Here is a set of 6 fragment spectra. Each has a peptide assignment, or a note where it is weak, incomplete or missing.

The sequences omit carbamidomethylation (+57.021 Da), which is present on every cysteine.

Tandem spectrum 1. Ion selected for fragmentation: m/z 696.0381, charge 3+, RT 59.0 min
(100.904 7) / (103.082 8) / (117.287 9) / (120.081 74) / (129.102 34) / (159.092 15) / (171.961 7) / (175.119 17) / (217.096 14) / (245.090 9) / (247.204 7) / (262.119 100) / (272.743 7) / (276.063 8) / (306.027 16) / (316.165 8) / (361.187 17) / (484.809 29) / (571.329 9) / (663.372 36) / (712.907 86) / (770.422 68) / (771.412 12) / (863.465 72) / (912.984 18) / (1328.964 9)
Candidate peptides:
1. FNVWDVGGQDKIRPLWR (99%)
Mods: none
Cleavages seen: 9 of 16
Observed mass: 2085.092 Da
Peak annotations: immonium F (120.08), immonium W (159.09), y1 (175.12), b2-NH3 (245.09), b2 (262.12), b3 (361.19), y7^2 (484.81), y4 (571.33), y11^2 (663.37), y12^2 (712.91), y13^2 (770.42), b15^2 (863.47), y15^2 (912.98)

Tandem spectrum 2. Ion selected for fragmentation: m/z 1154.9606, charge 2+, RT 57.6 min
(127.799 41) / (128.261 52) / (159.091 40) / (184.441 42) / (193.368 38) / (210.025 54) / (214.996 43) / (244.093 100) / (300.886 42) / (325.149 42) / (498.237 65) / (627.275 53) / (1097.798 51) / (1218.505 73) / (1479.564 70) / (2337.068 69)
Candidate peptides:
1. DQNGTWEMESNENFEGYMK (60%)
Observed mass: 2307.907 Da
Peak annotations: immonium W (159.09), b2 (244.09), y4 (498.24), y5 (627.28), y10 (1218.51)

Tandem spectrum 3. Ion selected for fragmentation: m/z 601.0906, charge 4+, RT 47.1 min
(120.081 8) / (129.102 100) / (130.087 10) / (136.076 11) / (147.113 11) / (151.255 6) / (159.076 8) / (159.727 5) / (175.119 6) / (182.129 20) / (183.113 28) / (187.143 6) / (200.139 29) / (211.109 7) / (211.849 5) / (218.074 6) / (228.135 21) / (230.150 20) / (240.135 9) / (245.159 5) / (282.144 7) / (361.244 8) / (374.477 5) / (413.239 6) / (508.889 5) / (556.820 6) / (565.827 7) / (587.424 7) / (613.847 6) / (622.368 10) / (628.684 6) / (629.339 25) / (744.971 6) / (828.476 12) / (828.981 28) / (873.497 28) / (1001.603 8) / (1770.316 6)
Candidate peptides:
1. QVASMTKPTTIIEKNGDILTLK (90%)
Mods: none
Cleavages seen: 8 of 21
Observed mass: 2400.333 Da
Peak annotations: y1-H2O (129.10), y1-NH3 (130.09), y1 (147.11), a2 (200.14), b2-NH3 (211.11), b2 (228.14), b3-NH3 (282.14), y3 (361.24), int. PTTI (413.24), y10-H2O^2 (556.82), y10^2 (565.83), y11-NH3^2 (613.85), y11^2 (622.37), y15^2 (828.48), y8 (873.50), y9 (1001.60)

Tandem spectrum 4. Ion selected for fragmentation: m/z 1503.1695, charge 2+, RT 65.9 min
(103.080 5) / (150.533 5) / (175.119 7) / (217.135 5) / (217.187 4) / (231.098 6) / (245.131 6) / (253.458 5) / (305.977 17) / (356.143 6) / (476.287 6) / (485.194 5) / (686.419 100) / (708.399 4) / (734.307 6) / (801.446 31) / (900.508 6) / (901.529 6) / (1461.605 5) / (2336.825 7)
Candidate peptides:
1. MLTESGDPEEEEEEEEELVDPLTTVR (90%)
Mods: none
Cleavages seen: 7 of 25
Observed mass: 3004.324 Da
Peak annotations: y1 (175.12), a2 (217.14), int. TE (231.10), b2 (245.13), int. PEE (356.14), y4 (476.29), y6 (686.42), b7 (734.31), y7 (801.45), y8 (900.51)

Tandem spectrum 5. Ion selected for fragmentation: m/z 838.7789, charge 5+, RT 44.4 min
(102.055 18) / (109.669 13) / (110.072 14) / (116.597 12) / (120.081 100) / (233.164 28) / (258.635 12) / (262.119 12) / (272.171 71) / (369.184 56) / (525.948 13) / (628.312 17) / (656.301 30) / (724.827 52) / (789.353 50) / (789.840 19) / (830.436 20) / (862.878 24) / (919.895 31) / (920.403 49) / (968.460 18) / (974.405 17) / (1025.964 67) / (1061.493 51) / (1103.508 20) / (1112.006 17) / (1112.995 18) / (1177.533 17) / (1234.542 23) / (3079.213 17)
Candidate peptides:
1. FLEEHPGGEEVLREQAGGDATENFEDVGHSTDAREM[Oxidation]SK (90%)
Mods: oxidation on M36
Cleavages seen: 12 of 37
Observed mass: 4188.858 Da
Peak annotations: immonium E (102.06), immonium H (110.07), immonium F (120.08), a2 (233.16), int. NF (262.12), y6^2 (369.18), b5 (656.30), y13^2 (724.83), y14^2 (789.35), y15^2 (862.88), y16^2 (919.90), y16^2 M+1 (920.40), b18^2 (968.46), b19^2 (1025.96), b20^2 (1061.49), b21-NH3^2 (1103.51), b21^2 (1112.01), y10 (1177.53), y11 (1234.54)

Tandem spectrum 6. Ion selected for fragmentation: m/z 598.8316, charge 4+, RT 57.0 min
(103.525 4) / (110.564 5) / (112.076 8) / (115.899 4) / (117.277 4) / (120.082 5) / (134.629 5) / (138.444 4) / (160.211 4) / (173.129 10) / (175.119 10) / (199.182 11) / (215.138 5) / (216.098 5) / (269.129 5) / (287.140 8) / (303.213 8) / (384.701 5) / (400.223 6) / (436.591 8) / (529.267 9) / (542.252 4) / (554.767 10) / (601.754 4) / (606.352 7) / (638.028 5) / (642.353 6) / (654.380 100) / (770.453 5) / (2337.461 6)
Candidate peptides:
1. [Acetyl]-PFLELDTNLPANRVPAGLEKR (90%)
Mods: acetylation on the N-terminus
Cleavages seen: 8 of 20
Observed mass: 2391.297 Da
Peak annotations: a1 (112.08), immonium F (120.08), y1 (175.12), int. TN (216.10), b2-H2O (269.13), b2 (287.14), y2 (303.21), b3 (400.22), y12^3 (436.59), b4 (529.27), b5 (642.35), y12^2 (654.38), y7 (770.45)

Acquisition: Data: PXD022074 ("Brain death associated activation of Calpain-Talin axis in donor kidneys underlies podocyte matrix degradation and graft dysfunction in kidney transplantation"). Sample origin: Homo sapiens. The protease used was trypsin. Data were collected on Q Exactive HF.